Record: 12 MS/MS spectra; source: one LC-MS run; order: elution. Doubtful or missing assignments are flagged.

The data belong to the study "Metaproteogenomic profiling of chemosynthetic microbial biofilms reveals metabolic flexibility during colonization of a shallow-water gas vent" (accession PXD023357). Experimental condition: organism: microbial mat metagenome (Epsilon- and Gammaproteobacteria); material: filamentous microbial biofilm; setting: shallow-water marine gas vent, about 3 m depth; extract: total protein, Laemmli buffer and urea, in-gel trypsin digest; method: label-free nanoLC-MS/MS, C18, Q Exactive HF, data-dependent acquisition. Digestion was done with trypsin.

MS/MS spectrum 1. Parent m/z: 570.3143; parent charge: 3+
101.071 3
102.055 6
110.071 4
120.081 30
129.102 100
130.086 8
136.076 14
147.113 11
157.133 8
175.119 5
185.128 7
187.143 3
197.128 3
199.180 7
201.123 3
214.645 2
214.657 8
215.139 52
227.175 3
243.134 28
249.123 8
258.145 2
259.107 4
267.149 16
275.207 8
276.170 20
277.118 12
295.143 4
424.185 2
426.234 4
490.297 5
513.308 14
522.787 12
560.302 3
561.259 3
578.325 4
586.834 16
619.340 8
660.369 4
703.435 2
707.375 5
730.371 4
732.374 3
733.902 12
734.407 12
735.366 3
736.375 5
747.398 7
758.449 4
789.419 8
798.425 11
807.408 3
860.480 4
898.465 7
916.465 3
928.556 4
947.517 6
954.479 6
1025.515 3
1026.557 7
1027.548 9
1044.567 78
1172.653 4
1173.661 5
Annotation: {"y_1+ +K": 147.113, "y_2+ +K": 275.207, "y_4+ +NT": 490.297, "y_5+ +E": 619.340, "y_6+ +Q": 747.398, "y_7+ +I": 860.480, "y_8+ +S": 947.517, "y_9+ +P": 1044.567, "y_9++": 522.787, "y_10+ +K": 1172.653, "y_10++": 586.834, "y_11++ +F": 660.369, "y_12++ +F": 733.902, "y_13++ +E": 798.425, "b_2+ +IE": 243.134, "y_1-H2O+": 129.102, "y_1-NH3+": 130.086, "y_6-NH3+": 730.371, "y_9-H2O+": 1026.557, "y_9-NH3+": 1027.548, "y_10-NH3++": 578.325, "y_13-H2O++": 789.419, "a_2+": 215.139, "int(SI)": 201.123, "int(EF-CO)": 249.123, "int(EF-H2O)": 259.107, "int(FF-CO)": 267.149, "int(FK)": 276.170, "int(EF)": 277.118, "int(FF)": 295.143, "int(EFF)": 424.185, "int(PSIQ)": 426.234, "immonium Q": 101.071, "immonium E": 102.055, "immonium F": 120.081, "y_12++ isotope": 734.407, "y_10+ isotope": 1173.661}
Putative peptide: IEFFKPSIQENTKK
Probability: 99%
Competing matches: none
Modifications: none | Theoretical neutral mass: 1707.9196 Da | Intensity explained: 80%

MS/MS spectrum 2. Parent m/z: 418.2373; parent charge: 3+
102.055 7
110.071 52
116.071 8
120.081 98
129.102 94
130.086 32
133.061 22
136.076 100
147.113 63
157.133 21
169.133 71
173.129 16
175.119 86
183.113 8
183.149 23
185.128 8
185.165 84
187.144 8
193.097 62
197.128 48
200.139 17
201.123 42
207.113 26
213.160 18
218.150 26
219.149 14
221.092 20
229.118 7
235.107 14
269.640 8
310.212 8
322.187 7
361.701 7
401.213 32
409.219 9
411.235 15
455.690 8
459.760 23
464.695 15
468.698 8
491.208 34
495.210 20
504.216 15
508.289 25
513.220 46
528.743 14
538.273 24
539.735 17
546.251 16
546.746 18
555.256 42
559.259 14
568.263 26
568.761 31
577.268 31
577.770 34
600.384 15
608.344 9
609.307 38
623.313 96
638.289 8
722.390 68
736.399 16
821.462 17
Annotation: {"y_1+ +R": 175.119, "y_3+ +PE": 401.213, "y_4+ +H": 538.273, "y_4++": 269.640, "y_5+ +A": 609.307, "y_6+ +L": 722.390, "y_6++": 361.701, "y_7+ +V": 821.462, "y_7++": 411.235, "y_8++ +P": 459.760, "b_2+ +GY": 221.092, "a_2+": 193.097, "int(IPV)": 310.212, "int(LAH)": 322.187, "immonium E": 102.055, "immonium H": 110.071, "immonium Y": 136.076}
Putative peptide: GYIPVLAHPER with an M+1 precursor
Probability: 90%
Competing matches: none
Modifications: none | Theoretical neutral mass: 1250.6772 Da | Intensity explained: 30%

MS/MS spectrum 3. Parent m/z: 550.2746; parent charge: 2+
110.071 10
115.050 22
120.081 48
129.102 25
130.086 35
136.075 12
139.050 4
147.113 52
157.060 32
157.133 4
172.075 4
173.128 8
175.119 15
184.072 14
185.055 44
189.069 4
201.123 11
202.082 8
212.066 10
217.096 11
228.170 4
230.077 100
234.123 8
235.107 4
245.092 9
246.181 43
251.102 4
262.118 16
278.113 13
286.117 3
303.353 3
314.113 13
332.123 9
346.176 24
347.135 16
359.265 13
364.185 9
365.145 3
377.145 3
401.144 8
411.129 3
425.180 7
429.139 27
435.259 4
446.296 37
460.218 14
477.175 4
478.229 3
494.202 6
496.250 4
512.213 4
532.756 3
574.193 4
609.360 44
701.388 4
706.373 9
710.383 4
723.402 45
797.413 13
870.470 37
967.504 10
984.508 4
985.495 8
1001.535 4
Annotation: {"y_1+ +K": 147.113, "y_2+ +V": 246.181, "y_3+ +L": 359.265, "y_4+ +S": 446.296, "y_5+ +Y": 609.360, "y_6+ +N": 723.402, "y_7+ +F": 870.470, "y_8+ +N(+0.98)": 985.495, "b_2+ +NN(+0.98)": 230.077, "b_3+ +F": 377.145, "y_1-H2O+": 129.102, "y_1-NH3+": 130.086, "y_2-H2O+": 228.170, "y_6-NH3+": 706.373, "b_2-H2O+": 212.066, "a_2+": 202.082, "int(SL-CO)": 173.128, "int(SL)": 201.123, "int(FN-CO)": 234.123, "int(YS)": 251.102, "int(FN)": 262.118, "int(NY)": 278.113, "int(YSL-H2O)": 346.176, "int(NYS-H2O)": 347.135, "int(YSL)": 364.185, "int(NYS)": 365.145, "int(FNY)": 425.180, "int(NYSL)": 478.229, "int(FNYS)": 512.213, "immonium F": 120.081, "immonium Y": 136.075}
Putative peptide: NN(+0.98)FNYSLVK
Probability: 75%
Competing matches: N(+0.98)NFNYSLVK 20%
These differ only in where the modification sits.

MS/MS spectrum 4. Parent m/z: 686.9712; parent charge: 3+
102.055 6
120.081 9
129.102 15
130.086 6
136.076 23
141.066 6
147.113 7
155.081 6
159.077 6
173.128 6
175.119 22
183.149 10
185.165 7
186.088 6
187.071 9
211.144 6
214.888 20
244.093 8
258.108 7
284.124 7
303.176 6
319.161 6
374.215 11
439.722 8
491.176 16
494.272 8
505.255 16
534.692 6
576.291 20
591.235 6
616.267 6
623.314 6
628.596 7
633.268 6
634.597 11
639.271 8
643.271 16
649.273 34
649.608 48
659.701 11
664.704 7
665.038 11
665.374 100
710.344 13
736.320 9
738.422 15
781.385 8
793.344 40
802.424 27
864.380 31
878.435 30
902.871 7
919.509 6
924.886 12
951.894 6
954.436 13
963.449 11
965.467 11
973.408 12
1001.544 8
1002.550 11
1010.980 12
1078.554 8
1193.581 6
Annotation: {"y_1+ +R": 175.119, "y_4+ +AFT": 494.272, "y_5+ +E": 623.314, "y_6+ +S": 710.344, "y_7+ +A": 781.385, "y_8+ +P": 878.435, "y_8++": 439.722, "y_9+ +S": 965.467, "y_10+ +L": 1078.554, "y_11+ +D": 1193.581, "y_17++": 924.886, "y_18++ +P": 973.408, "y_18+++": 649.273, "b_2+ +IP": 211.144, "a_2+": 183.149, "immonium E": 102.055, "immonium F": 120.081, "y_18+++ isotope": 649.608}
Putative peptide: IPGETNTDDLSPASEAFTR, carrying a potassium ion in place of a proton (+37.956 Da) at an undetermined site
Probability: 90%
Competing matches: none

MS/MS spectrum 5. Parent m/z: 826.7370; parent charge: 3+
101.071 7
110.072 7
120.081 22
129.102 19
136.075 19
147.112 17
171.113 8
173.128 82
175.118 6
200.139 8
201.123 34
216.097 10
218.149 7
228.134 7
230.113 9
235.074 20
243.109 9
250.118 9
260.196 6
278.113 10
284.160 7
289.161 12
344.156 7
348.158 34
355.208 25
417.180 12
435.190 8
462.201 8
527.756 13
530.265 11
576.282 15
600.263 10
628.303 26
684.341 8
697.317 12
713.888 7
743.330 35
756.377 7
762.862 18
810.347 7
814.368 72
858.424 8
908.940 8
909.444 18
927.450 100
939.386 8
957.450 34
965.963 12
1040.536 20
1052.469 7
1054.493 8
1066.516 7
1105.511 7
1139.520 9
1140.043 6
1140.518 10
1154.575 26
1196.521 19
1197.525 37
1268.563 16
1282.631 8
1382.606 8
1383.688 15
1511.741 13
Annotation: {"y_1+ +K": 147.112, "y_2+ +A": 218.149, "y_3+ +H": 355.208, "y_6+ +SAS(+27.99)": 628.303, "y_7+ +D": 743.330, "y_8+ +A": 814.368, "y_9+ +L": 927.450, "y_10+ +I": 1040.536, "y_11+ +N": 1154.575, "y_12+ +Q": 1282.631, "y_13+ +T": 1383.688, "y_15+ +GA": 1511.741, "y_15++": 756.377, "y_17++ +GF": 858.424, "y_18++ +T": 908.940, "y_19++ +N": 965.963, "b_2+ +TV": 201.123, "b_3+ +M(+15.99)": 348.158, "b_4+ +S": 435.190, "y_1-H2O+": 129.102, "y_2-H2O+": 200.139, "y_9-H2O+": 909.444, "y_19-NH3++": 957.450, "b_3-CH4SO+": 284.160, "b_4-H2O+": 417.180, "b_5-H2O+": 530.265, "a_2+": 173.128, "int(NT)": 216.097, "int(LN)": 228.134, "int(TQ)": 230.113, "int(M(+15.99)S)": 235.074, "int(QN)": 243.109, "int(TQN)": 344.156, "int(M(+15.99)SLN)": 462.201, "immonium Q": 101.071, "immonium H": 110.072, "immonium F": 120.081}
Putative peptide: TVM(+15.99)SLNTGFGATQNILADSAS(+27.99)HAK
Probability: 45%
Competing matches: TVM(+15.99)SLNTGFGATQNILADS(+27.99)ASHAK 45%
These differ only in where the modification sits.

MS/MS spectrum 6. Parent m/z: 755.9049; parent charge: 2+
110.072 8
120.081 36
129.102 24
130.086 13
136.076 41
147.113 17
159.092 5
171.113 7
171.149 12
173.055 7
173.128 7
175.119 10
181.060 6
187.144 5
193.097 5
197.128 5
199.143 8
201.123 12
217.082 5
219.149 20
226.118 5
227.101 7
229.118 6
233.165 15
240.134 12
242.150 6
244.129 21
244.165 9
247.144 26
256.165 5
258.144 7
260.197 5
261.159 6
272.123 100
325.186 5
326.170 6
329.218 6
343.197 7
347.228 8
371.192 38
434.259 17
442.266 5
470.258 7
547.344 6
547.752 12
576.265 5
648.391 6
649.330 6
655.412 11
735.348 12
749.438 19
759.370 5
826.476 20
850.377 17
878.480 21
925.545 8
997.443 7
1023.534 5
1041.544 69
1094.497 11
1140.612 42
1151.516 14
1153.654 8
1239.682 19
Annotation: {"y_1+ +K": 147.113, "y_2+ +L": 260.197, "y_3+ +S": 347.228, "y_4+ +S": 434.259, "y_5+ +I": 547.344, "y_6+ +T": 648.391, "y_7+ +T": 749.438, "y_8+ +T(+27.99)": 878.480, "y_9+ +Y": 1041.544, "y_10+ +V": 1140.612, "y_11+ +V": 1239.682, "b_2+ +DG": 173.055, "b_3+ +V": 272.123, "b_4+ +V": 371.192, "b_5+ +V": 470.258, "y_1-H2O+": 129.102, "y_1-NH3+": 130.086, "y_3-H2O+": 329.218, "y_9-H2O+": 1023.534, "a_3+": 244.129, "a_4+": 343.197, "a_5+": 442.266, "int(VV-CO)": 171.149, "int(IS-CO)": 173.128, "int(VV)": 199.143, "int(IS)": 201.123, "int(GVV)": 256.165, "immonium Y": 136.076}
Putative peptide: DGVVVYT(+27.99)TTISSLK
Probability: 90%
Competing matches: none
Modifications: formylation on T7 | Theoretical neutral mass: 1509.7926 Da | Intensity explained: 60%

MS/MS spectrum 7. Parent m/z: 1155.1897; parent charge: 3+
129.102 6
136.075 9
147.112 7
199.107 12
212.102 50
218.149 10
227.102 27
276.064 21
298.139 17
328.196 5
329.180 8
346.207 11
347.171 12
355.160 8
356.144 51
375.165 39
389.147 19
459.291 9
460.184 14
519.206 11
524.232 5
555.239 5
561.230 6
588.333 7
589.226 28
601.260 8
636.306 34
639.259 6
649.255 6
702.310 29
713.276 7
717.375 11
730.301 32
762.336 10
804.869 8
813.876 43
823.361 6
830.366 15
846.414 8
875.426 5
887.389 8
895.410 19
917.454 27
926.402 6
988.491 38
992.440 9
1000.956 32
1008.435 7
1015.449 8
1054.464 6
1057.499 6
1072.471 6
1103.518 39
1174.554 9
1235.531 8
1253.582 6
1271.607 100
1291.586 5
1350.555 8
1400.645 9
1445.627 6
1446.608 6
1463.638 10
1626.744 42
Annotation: no assignments
Putative peptide: no reliable match

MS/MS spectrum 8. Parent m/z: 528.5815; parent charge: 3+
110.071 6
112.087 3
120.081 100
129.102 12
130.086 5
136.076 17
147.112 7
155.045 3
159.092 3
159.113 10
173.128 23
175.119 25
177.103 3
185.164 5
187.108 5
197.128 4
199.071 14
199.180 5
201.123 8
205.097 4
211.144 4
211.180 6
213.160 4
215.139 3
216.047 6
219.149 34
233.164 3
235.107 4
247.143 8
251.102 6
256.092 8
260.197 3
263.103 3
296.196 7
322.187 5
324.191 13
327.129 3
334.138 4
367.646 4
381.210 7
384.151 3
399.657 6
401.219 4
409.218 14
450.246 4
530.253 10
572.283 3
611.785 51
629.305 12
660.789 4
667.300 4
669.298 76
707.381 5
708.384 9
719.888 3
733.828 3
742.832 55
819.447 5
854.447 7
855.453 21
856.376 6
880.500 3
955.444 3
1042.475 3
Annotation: {"y_1+ +R": 175.119, "y_3+ +FQ": 450.246, "y_5+ +GC(+57.02)": 667.300, "y_11++": 669.298, "y_12++ +F": 742.832, "b_2+ +VF": 247.143, "b_3+ +D(+21.98)": 384.151, "y_11-NH3++": 660.789, "y_12-H2O++": 733.828, "a_2+": 219.149, "int(SV-CO)": 159.113, "int(SV)": 187.108, "int(YS)": 251.102, "immonium R-NH3": 112.087, "immonium F": 120.081, "immonium Y": 136.076}
Putative peptide: VFDYSVALGC(+57.02)FQR plus a sodium ion in place of a proton (+21.982 Da), site not determined
Probability: 90%
Competing matches: none

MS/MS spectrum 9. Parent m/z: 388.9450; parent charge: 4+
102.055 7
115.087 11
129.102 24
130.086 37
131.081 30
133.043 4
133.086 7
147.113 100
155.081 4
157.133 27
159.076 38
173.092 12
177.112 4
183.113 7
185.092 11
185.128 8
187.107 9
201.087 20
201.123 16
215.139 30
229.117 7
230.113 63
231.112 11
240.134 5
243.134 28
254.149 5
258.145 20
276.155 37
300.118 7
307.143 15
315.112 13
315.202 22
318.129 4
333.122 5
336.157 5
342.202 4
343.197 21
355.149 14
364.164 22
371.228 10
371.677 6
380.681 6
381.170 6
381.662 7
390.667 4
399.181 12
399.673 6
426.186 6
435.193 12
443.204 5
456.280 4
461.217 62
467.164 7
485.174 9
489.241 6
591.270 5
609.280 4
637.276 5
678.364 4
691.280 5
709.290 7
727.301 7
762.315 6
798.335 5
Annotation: {"y_1+ +K": 147.113, "y_2+ +C(+57.02)": 307.143, "y_3+ +G": 364.164, "y_4+ +P": 461.217, "y_4++": 231.112, "y_6+ +E(+23.96)I": 727.301, "y_7+ +A": 798.335, "y_7++": 399.673, "y_8++ +A": 435.193, "b_2+ +SA": 159.076, "b_3+ +A": 230.113, "b_4+ +I": 343.197, "b_5+ +L": 456.280, "y_1-H2O+": 129.102, "y_1-NH3+": 130.086, "y_4-H2O+": 443.204, "y_6-H2O+": 709.290, "y_6-H2O++": 355.149, "y_7-H2O++": 390.667, "y_8-H2O++": 426.186, "a_2+": 131.081, "a_4+": 315.202, "int(PG)": 155.081, "int(AI-CO)": 157.133, "int(AI)": 185.128, "int(LD-CO)": 201.123, "int(LD)": 229.117, "int(PGC(+57.02))": 315.112, "int(ILD)": 342.202, "immonium C(cam)": 133.043}
Putative peptide: SAAILDLAAEIPGC(+57.02)K with an aluminium ion in place of three protons (+23.958 Da); the site is not settled
Probability: 90%
Competing matches: none

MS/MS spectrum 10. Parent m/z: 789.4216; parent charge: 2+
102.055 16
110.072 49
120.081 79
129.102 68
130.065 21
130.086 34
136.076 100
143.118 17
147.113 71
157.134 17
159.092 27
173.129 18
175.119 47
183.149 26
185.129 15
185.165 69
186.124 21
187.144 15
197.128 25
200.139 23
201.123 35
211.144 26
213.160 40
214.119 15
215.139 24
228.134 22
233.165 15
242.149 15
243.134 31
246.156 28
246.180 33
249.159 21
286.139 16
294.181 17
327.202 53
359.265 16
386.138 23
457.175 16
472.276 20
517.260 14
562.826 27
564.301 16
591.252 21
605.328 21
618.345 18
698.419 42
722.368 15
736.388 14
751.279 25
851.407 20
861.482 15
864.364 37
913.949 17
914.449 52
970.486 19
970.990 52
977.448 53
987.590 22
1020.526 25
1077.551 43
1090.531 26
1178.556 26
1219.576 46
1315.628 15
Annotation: {"y_1+ +K": 147.113, "y_2+ +V": 246.180, "y_3+ +L": 359.265, "y_8+": 987.590, "y_9++ +H": 562.826, "y_10++ +Q(-17.03)": 618.345, "b_2+ +LN": 228.134, "b_5+ +DQ(-17.03)H": 591.252, "b_6+ +C(+57.02)": 751.279, "b_7+ +L": 864.364, "b_8+ +I": 977.448, "b_9+ +L": 1090.531, "b_10+ +E": 1219.576, "y_1-H2O+": 129.102, "y_1-NH3+": 130.086, "b_11-NH3+": 1315.628, "a_2+": 200.139, "immonium E": 102.055, "immonium H": 110.072}
Putative peptide: LNDQ(-17.03)HC(+57.02)LILELVK
Probability: 75%
Competing matches: none

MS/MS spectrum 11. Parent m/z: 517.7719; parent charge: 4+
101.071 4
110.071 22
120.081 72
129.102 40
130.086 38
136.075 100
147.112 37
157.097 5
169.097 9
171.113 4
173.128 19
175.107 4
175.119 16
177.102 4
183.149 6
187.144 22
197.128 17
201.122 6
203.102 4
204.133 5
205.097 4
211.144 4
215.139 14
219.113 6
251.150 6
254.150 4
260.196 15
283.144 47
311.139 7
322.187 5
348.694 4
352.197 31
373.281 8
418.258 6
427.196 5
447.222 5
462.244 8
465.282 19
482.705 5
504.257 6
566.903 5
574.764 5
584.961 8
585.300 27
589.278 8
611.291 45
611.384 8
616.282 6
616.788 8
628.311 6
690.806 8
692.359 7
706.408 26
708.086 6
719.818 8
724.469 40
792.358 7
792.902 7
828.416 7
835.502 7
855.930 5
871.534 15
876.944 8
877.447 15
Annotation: {"y_1+ +K": 147.112, "y_2+ +L": 260.196, "y_3+ +I": 373.281, "y_3++": 187.144, "y_12++": 692.359, "y_14++ +SN": 792.902, "y_15++ +A": 828.416, "y_16++ +P": 876.944, "b_2+ +IT": 215.139, "y_1-H2O+": 129.102, "y_1-NH3+": 130.086, "b_2-H2O+": 197.128, "immonium F": 120.081, "y_16++ isotope": 877.447}
Putative peptide: ITTPASNPITNTIGFEILK with a calcium ion in place of two protons (+37.947 Da); the site is not settled
Probability: 40%
Competing matches: none

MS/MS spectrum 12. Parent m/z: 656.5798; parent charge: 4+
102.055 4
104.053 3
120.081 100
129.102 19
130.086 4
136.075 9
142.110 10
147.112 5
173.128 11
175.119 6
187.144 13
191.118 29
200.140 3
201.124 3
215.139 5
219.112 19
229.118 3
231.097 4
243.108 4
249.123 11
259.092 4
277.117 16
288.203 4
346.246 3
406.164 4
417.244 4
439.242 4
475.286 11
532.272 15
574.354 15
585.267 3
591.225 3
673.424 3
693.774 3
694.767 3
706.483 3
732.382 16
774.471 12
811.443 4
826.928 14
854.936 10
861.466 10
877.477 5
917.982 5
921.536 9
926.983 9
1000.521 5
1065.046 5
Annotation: no assignments
Putative peptide: unassigned